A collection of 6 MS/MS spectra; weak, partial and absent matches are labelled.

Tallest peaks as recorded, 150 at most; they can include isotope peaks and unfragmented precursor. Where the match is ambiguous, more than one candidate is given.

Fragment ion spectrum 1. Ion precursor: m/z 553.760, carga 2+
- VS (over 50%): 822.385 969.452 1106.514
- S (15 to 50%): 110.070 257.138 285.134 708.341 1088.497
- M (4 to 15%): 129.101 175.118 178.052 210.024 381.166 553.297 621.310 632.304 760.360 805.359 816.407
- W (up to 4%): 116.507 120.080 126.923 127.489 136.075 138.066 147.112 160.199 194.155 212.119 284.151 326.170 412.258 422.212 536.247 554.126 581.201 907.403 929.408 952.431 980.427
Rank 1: HFNSGGGAGFR
P(correct): 0.95
Also possible: none
Peak labels:
H immonium	110.070
F immonium	120.080
y1	175.118
a2	257.138
b2	285.134
b3-H2O	381.166
y7	621.310
y8	708.341
y9-NH3	805.359
y9	822.385
y10-NH3	952.431
y10	969.452
p	1106.514

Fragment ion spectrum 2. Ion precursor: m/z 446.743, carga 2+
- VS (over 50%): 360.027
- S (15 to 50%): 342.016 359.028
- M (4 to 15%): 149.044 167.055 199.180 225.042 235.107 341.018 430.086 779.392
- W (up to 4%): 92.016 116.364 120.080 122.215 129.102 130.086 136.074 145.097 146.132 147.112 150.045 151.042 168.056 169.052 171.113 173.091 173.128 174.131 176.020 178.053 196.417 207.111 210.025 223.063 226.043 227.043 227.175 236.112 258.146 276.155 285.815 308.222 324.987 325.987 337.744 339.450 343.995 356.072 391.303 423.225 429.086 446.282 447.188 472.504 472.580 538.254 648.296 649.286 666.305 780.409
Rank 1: ILQDFEK
P(correct): 0.90
Also possible: none
Peak labels:
F immonium	120.080
y1-H2O	129.102
y1-NH3	130.086
y1	147.112
a2	199.180
b2	227.175
y2-H2O	258.146
y2	276.155
y3	423.225
y4	538.254
y5-H2O	648.296
y5-NH3	649.286
y5	666.305
y6	779.392

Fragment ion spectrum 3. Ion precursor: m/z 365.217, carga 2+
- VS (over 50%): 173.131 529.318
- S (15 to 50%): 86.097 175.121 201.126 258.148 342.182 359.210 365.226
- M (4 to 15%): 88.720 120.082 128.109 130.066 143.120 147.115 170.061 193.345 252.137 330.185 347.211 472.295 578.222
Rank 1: SLGIPSR
P(correct): 0.75
Also possible: none
Peak labels:
L/I immonium	86.097
a2	173.131
y1	175.121
b2	201.126
b3	258.148
y3-NH3	342.182
y3	359.210
y4	472.295
y5	529.318

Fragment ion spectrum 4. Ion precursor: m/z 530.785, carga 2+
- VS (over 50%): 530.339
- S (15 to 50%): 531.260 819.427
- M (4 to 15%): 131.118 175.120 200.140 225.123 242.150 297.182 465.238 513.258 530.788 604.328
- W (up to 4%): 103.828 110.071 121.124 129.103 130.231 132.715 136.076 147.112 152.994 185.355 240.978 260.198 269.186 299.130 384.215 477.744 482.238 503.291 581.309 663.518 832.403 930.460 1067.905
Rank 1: LQSQTENLK
P(correct): 0.90
Also possible: none
Peak labels:
y1-H2O	129.103
y1	147.112
b2-NH3	225.123
b2	242.150
y2	260.198
y8-H2O++	465.238
y4	503.291
p++	530.788
y5	604.328
y7	819.427
y8-NH3	930.460

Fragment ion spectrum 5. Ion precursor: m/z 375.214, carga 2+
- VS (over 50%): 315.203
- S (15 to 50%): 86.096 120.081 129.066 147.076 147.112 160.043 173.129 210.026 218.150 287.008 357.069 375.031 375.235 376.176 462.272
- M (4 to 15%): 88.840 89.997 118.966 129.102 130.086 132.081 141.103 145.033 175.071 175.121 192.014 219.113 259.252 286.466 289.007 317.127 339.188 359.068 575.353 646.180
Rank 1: SSLFPAK
P(correct): 0.90
Also possible: none
Peak labels:
L/I immonium	86.096
F immonium	120.081
y1-H2O	129.102
y1-NH3	130.086
a2	147.076
y1	147.112
b2	175.071
y2	218.150
y3	315.203
y4	462.272
y5	575.353

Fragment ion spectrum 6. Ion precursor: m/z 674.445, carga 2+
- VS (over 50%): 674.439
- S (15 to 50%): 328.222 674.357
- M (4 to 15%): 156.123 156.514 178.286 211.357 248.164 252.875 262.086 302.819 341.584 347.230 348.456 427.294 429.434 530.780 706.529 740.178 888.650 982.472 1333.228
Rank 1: no confident match

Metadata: The sample analysed here came from Drosophila melanogaster. The study identifies proteins that bind Vha68-3 in Drosophila S2 cells. HA-tagged Vha68-3 was expressed and immunoprecipitated with anti-HA beads, and bound proteins were identified by label-free LC-MS/MS and compared with a control immunoprecipitation. The digesting enzyme was trypsin. The mass spectrometer was Orbitrap Fusion Lumos. Note that fragments of known charge are reported as if singly charged.